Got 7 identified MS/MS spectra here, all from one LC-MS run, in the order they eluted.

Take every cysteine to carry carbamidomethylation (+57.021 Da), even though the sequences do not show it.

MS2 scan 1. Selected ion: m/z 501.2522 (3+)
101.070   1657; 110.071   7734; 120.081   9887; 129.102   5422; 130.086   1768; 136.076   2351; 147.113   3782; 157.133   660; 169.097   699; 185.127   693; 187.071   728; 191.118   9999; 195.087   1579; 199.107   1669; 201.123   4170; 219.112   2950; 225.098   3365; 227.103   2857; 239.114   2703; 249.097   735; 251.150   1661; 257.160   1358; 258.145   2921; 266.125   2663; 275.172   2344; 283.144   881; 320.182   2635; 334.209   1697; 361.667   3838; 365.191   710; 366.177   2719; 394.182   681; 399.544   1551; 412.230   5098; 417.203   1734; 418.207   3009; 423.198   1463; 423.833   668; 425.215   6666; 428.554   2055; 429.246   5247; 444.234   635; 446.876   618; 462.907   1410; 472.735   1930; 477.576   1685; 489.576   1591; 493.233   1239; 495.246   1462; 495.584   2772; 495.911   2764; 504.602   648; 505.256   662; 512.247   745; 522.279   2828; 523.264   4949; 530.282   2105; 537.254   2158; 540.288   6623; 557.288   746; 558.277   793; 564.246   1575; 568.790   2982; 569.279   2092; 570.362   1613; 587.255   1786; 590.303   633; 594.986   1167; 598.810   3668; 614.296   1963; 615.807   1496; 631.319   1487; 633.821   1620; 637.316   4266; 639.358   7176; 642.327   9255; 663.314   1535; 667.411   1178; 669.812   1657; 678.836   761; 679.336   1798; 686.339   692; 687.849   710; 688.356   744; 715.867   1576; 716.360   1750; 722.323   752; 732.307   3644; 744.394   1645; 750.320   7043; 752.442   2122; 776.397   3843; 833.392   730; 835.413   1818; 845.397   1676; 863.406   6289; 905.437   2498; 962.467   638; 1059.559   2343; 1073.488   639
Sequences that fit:
- AFSHGSYLVQHQK (confidence 90%)
Error: -8.4 ppm; Matched intensity: 66%
Annotated peaks:
a2: 191.118
immonium F: 120.081
y11 2+: 642.327
immonium H: 110.071
y5: 639.358
b7: 750.320
y4: 540.288
b8: 863.406
y1-H2O: 129.102
y3: 412.230
y4-NH3: 523.264
y1: 147.113
y10 2+: 598.810
b7-H2O: 732.307
internal-SH: 225.098
b2: 219.112
y2-NH3: 258.145
y4-H2O: 522.279
prec-NH3 3+: 495.584
prec-NH3 3+ 13C: 495.911
internal-QH: 266.125
y5 2+: 320.182
immonium Y: 136.076
y2: 275.172
y9: 1059.559
b10-NH3 2+: 537.254
y6: 752.442
y9 2+: 530.282
y11 3+: 428.554
b11 2+: 614.296
b9-H2O 2+: 472.735
a8: 835.413
b6: 587.255
y1-NH3: 130.086
y12 2+ 13C: 716.360
y12 3+: 477.576
b8-H2O: 845.397
immonium Q: 101.070
b12-NH3 2+: 669.812
y11-NH3 2+: 633.821
internal-HG: 195.087
y12 2+: 715.867
y10 3+: 399.544
b8-H2O 2+: 423.198
prec-H2O 3+: 495.246
y2-H2O: 257.160
a7: 722.323
internal-VQH: 365.191
internal-QHQ: 394.182
b10-NH3: 1073.488
b9: 962.467
y10-NH3 2+: 590.303

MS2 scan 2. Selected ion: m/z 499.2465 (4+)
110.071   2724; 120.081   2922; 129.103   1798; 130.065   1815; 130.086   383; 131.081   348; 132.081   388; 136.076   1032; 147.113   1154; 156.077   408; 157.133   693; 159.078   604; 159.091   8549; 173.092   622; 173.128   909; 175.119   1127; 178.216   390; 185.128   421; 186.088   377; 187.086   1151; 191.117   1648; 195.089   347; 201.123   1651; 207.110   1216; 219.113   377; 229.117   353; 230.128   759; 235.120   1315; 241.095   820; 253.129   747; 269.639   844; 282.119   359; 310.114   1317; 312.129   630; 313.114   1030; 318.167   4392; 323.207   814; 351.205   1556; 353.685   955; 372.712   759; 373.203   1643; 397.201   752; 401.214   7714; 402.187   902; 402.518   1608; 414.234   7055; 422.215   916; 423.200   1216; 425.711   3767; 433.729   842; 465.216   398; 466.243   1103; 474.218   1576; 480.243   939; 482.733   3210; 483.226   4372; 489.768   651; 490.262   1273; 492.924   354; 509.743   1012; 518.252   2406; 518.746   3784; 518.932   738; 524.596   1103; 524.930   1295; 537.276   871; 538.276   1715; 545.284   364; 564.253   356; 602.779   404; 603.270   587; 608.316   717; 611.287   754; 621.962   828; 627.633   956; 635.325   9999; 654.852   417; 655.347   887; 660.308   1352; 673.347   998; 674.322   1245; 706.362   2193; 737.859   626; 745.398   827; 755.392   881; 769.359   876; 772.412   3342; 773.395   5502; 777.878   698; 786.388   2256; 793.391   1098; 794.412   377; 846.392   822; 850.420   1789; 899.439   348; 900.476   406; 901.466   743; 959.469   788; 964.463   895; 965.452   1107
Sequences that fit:
- LN[Deamidated]GHPPGVWANGSAPHPER (confidence 95%)
Error: +0.7 ppm; Matched intensity: 58%
Annotated peaks:
y5: 635.325
immonium W: 159.091
y3: 401.214
b8: 773.395
y5 2+: 318.167
y8 2+: 425.711
y9 2+: 482.733
immonium H: 110.071
y10 2+: 518.252
y15 2+: 786.388
y6: 706.362
y8: 850.420
y4: 538.276
a2: 201.123
y9-NH3 2+: 474.218
internal-PPGV: 351.205
internal-N[Deamidated]GH: 310.114
internal-HP: 235.120
y15 3+ 13C: 524.930
b7: 674.322
b4: 423.200
y1: 175.119
y15 3+: 524.596
y7: 793.391
y10-NH3 2+: 509.743
y18 3+: 627.633
y6 2+: 353.685
b9 2+: 480.243
y9: 964.463
b8-H2O: 755.392
internal-PPGVW: 537.276
y4 2+: 269.639
a8: 745.398
y16-NH3 2+: 846.392
b9: 959.469
y11 2+: 611.287
y7 2+: 397.201
internal-PPGVWA: 608.316
y15-NH3 2+: 777.878
y14 2+: 737.859
internal-SA: 159.078
y11-NH3 2+: 602.779
internal-AN: 186.088
b2: 229.117
internal-SA-CO: 131.081
internal-GH: 195.089

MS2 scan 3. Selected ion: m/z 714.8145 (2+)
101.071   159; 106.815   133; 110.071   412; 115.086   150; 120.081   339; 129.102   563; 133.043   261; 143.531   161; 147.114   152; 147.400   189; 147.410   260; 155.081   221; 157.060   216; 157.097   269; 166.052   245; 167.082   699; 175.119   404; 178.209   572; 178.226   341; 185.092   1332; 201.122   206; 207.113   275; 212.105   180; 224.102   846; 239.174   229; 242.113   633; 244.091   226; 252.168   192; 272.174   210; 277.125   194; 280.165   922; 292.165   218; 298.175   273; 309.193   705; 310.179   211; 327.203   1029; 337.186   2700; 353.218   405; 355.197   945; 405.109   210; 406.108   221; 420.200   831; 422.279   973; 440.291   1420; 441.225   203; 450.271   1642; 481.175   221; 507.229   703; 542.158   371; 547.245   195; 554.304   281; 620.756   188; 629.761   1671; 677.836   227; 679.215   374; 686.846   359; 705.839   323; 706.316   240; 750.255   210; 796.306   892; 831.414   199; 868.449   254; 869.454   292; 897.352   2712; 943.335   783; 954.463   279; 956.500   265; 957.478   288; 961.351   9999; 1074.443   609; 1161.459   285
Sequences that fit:
- LGPSIPNAHSCEM[Oxidation] (confidence 99%)
Error: -2.0 ppm; Matched intensity: 72%
Annotated peaks:
y8: 961.351
y8-CH4SO: 897.352
b4-H2O: 337.186
y11 2+: 629.761
b5-H2O: 450.271
internal-PS: 185.092
a4: 327.203
b4: 355.197
internal-PSI-H2O: 280.165
internal-GPS-H2O: 224.102
internal-PNAH: 420.200
y8-H2O: 943.335
internal-PNAHS: 507.229
internal-PS-H2O: 167.082
internal-GPS: 242.113
y9: 1074.443
immonium H: 110.071
y5: 679.215
y4: 542.158
b9-H2O: 869.454
b10-NH3: 957.478
y10: 1161.459
internal-PSI: 298.175
internal-PS-CO: 157.097
b10-H2O: 956.500
immonium C(cam): 133.043
y1: 166.052
internal-GP: 155.081
y8 2+: 481.175
y6: 750.255
internal-SI: 201.122
y11-H2O 2+: 620.756
internal-PN: 212.105

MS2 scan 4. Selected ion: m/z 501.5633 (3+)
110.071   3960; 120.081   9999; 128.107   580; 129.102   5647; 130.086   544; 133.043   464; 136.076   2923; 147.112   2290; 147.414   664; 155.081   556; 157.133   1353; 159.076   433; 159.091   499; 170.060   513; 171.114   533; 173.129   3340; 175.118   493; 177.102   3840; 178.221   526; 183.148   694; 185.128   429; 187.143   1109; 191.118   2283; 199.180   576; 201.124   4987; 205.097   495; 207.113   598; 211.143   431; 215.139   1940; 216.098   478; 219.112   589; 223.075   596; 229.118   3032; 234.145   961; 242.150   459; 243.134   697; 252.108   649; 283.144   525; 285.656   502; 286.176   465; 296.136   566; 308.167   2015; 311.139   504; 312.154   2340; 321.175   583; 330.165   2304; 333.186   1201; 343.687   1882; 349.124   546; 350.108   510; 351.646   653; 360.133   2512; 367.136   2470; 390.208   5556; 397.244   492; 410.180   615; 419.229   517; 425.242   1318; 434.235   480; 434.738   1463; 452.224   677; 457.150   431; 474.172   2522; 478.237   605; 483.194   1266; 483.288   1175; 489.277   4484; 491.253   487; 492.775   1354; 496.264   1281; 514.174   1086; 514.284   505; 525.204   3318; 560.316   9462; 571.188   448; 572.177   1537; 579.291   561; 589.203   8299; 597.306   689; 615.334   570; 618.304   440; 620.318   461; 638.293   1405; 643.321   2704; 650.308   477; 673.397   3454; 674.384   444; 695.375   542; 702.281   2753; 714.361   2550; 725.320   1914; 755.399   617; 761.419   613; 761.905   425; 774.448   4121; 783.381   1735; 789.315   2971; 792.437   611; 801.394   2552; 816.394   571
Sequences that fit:
- GFKYFASLDNHM[Oxidation]G (confidence 99%)
Error: +1.4 ppm; Matched intensity: 43%
Annotated peaks:
immonium F: 120.081
y5: 589.203
immonium H: 110.071
a2: 177.102
y5-CH4SO: 525.204
y7: 789.315
immonium Y: 136.076
y6: 702.281
b5: 643.321
b7: 801.394
b6: 714.361
y4: 474.172
y3: 360.133
internal-DNH: 367.136
y7-CH4SO: 725.320
b7-H2O: 783.381
y5-NH3: 572.177
y6-CH4SO: 638.293
b4: 496.264
b3: 333.186
internal-DNHM[Oxidation]: 514.174
y6 2+: 351.646
y4-CH4SO: 410.180
b4-H2O: 478.237
y2: 223.075
a5: 615.334
y3-CH4SO: 296.136
internal-FASL: 419.229
b2: 205.097
y5-H2O: 571.188
y2-CH4SO: 159.076
y4-NH3: 457.150

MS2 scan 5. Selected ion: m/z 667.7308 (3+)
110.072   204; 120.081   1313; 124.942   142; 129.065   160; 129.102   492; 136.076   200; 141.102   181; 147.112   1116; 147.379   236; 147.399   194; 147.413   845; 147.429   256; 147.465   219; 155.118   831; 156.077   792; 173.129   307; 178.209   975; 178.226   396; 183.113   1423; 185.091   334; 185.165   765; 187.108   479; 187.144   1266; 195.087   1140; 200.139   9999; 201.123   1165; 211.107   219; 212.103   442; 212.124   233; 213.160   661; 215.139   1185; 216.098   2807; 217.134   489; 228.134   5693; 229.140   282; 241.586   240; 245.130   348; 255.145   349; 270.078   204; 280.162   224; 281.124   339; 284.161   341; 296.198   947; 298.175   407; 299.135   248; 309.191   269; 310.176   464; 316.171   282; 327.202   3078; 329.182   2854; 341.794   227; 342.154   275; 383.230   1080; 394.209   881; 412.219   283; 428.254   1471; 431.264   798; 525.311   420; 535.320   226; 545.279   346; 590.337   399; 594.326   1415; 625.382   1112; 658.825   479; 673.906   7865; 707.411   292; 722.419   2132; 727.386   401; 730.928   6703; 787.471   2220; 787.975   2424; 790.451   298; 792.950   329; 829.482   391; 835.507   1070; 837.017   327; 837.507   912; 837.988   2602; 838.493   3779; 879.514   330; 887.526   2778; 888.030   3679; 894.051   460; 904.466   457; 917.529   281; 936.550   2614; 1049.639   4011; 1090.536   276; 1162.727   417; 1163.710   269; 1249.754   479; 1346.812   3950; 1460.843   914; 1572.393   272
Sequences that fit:
- NLVTINPSIITLKYGNLK (confidence 99%)
Error: +1.8 ppm; Matched intensity: 78%
Annotated peaks:
a2: 200.139
y12 2+: 673.906
y13 2+: 730.928
b2: 228.134
y9: 1049.639
y12: 1346.812
y15 2+ 13C: 838.493
y16 2+ 13C: 888.030
b3: 327.202
internal-TIN: 329.182
y16 2+: 887.526
y8: 936.550
y15 2+: 837.988
y14 2+ 13C: 787.975
y14 2+: 787.471
y6: 722.419
b4: 428.254
internal-VT-H2O: 183.113
y5: 594.326
internal-TI-CO: 187.144
internal-TI: 215.139
internal-VT: 201.123
y1: 147.112
y11 2+: 625.382
y7: 835.507
y13: 1460.843
y4: 431.264
internal-LV-CO: 185.165
internal-LV: 213.160
y1-H2O: 129.102
y11: 1249.754
b3-NH3: 310.176
internal-NP: 212.103
y10: 1162.727
internal-PSI: 298.175
y15-NH3 2+: 829.482
internal-NPS-H2O: 281.124
internal-PS: 185.091
internal-VT-CO: 173.129
internal-INPS: 412.219
b2 13C: 229.140
b3-H2O: 309.191
internal-NPS: 299.135
internal-PSI-H2O: 280.162
b2-NH3: 211.107
immonium Y: 136.076

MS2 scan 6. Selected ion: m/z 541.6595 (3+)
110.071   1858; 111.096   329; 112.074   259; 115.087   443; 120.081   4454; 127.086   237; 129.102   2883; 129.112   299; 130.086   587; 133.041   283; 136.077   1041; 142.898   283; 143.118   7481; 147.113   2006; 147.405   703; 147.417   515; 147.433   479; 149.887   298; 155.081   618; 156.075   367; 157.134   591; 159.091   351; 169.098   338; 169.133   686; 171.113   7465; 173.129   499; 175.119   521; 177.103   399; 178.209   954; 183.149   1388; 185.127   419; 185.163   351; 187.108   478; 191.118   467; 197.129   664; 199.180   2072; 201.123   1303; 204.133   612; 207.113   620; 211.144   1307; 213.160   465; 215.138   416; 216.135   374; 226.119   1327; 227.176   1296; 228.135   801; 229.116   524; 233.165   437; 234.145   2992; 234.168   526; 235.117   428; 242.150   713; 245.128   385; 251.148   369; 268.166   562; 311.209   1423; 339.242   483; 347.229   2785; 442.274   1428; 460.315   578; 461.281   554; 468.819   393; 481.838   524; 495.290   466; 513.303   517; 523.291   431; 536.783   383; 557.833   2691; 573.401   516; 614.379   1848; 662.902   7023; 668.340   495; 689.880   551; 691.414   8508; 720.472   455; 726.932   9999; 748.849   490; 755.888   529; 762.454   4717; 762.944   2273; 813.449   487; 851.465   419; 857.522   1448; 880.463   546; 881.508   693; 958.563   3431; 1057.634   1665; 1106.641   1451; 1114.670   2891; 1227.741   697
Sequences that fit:
- AVAGPLGVTHFLILSK (confidence 99%)
Error: +0.7 ppm; Matched intensity: 71%
Annotated peaks:
y14 2+: 726.932
y13 2+: 691.414
a2: 143.118
b2: 171.113
y12 2+: 662.902
immonium F: 120.081
y8: 958.563
y2: 234.145
y10: 1114.670
y1-H2O: 129.102
y3: 347.229
y10 2+: 557.833
internal-LI-CO: 199.180
y1: 147.113
immonium H: 110.071
y11 2+: 614.379
y9: 1057.634
y7: 857.522
internal-PL-CO: 183.149
internal-AGP: 226.119
internal-PL: 211.144
internal-VT: 201.123
internal-LI: 227.176
internal-VAG: 228.135
b3: 242.150
y11: 1227.741
internal-GP: 155.081
y1-NH3: 130.086
y4: 460.315
internal-GPL: 268.166
y13 3+: 461.281
y5: 573.401
internal-VT-CO: 173.129
y6: 720.472
y2-H2O: 216.135
internal-GP-CO: 127.086

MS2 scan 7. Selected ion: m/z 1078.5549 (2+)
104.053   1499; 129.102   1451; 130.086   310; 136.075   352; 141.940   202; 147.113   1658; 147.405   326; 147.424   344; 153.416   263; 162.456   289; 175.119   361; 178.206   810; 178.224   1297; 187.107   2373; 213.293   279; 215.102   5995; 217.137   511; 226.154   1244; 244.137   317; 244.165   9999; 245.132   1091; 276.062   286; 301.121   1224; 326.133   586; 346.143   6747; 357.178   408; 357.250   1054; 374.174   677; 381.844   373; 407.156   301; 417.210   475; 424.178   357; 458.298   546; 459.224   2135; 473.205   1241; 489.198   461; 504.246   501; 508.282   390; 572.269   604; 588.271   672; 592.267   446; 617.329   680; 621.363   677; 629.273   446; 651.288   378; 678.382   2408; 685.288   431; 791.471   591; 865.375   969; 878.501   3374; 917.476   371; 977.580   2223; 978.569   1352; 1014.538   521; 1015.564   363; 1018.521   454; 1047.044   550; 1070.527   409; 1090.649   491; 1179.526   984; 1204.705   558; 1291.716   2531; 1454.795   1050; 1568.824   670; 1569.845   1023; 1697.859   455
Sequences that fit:
- DVMLENYSNLVSLGYTIPK (confidence 99%)
Error: +3.8 ppm; Matched intensity: 79%
Annotated peaks:
y2: 244.165
b3: 346.143
b2: 215.102
y8: 878.501
y12: 1291.716
y6: 678.382
a2: 187.107
y9: 977.580
b4: 459.224
y1: 147.113
immonium M: 104.053
y1-H2O: 129.102
y9 13C: 978.569
y2-H2O: 226.154
internal-ML: 245.132
y3: 357.250
y13: 1454.795
y14 13C: 1569.845
b10: 1179.526
b7: 865.375
internal-MLE: 374.174
y5: 621.363
b5: 588.271
y14: 1568.824
y7: 791.471
y11: 1204.705
y4: 458.298
internal-ML-CO: 217.137
y10: 1090.649
y15: 1697.859
b6-NH3: 685.288
internal-LEN: 357.178
immonium Y: 136.075
y1-NH3: 130.086
internal-ENY: 407.156

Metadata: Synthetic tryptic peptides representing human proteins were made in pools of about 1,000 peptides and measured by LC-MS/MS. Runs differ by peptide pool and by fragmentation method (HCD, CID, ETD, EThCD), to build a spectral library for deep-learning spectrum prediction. Sample conditions: run type: standard; material: synthetic tryptic peptide pool. The spectra come from Orbitrap Fusion ETD, and fragmentation was by HCD. These are synthetic peptides, not a digest.